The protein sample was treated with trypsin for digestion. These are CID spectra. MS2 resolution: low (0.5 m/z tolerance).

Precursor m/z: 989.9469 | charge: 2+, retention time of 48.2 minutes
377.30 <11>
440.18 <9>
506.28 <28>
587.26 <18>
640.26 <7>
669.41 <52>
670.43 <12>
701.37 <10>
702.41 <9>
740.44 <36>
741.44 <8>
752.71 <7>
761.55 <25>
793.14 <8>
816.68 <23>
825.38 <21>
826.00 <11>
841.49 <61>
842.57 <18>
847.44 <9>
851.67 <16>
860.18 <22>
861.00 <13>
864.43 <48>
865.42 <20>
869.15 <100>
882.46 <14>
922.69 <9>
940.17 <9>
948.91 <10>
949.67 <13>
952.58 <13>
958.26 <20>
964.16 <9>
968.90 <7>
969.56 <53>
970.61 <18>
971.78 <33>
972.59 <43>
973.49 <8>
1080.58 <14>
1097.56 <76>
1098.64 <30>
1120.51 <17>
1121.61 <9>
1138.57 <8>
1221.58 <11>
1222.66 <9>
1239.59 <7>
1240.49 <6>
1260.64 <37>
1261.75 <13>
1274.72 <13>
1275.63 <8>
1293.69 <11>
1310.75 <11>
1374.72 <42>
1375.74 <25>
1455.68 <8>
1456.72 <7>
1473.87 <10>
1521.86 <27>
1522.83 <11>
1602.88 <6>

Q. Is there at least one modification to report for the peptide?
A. Yes. Modification(s): oxidation on M5.

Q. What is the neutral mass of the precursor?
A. The expression (m/z − 1.00728) × 2 evaluates to 1977.879 Da.

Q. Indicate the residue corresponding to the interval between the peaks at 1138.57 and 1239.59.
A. The interval measures 101.02 and matches threonine (T), residue mass 101.05.

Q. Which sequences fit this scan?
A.
  EISQM(ox)NYQQTAYEVMK, probability 99%

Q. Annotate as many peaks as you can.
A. y3 = 377.30 | y4 = 506.28 | b5-H2O = 587.26 | y5 = 669.41 | y5 iso1 = 670.43 | b6-H2O = 701.37 | y6 = 740.44 | y6 iso1 = 741.44 | y12^2+ = 761.55 | y13^2+ = 825.38 | y7 = 841.49 | y7 iso1 = 842.57 | b7-H2O = 864.43 | y14^2+ = 869.15 | b7 = 882.46 | y8-NH3 = 952.58 | y8 = 969.56 | y8 iso1 = 970.61 | y9-NH3 = 1080.58 | y9 = 1097.56 | y9 iso1 = 1098.64 | b9-H2O = 1120.51 | b9-H2O iso1 = 1121.61 | b9 = 1138.57 | b10-H2O = 1221.58 | b10-H2O iso1 = 1222.66 | b10 = 1239.59 | b10 iso1 = 1240.49 | y10 = 1260.64 | y10 iso1 = 1261.75 | b11-NH3 = 1293.69 | b11 = 1310.75 | y11 = 1374.72 | y11 iso1 = 1375.74 | b12-H2O = 1455.68 | y12 = 1521.86 | y12 iso1 = 1522.83 | b13 = 1602.88

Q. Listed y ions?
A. y3, y4, y5, y6, y7, y8, y9, y10, y11, y12, y13 and y14.

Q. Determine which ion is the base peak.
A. m/z 869.15, ion y14^2+, the last 14 residues (SQMNYQQTAYEVMK), charge 2+.

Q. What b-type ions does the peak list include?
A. b7, b9, b10, b11 and b13.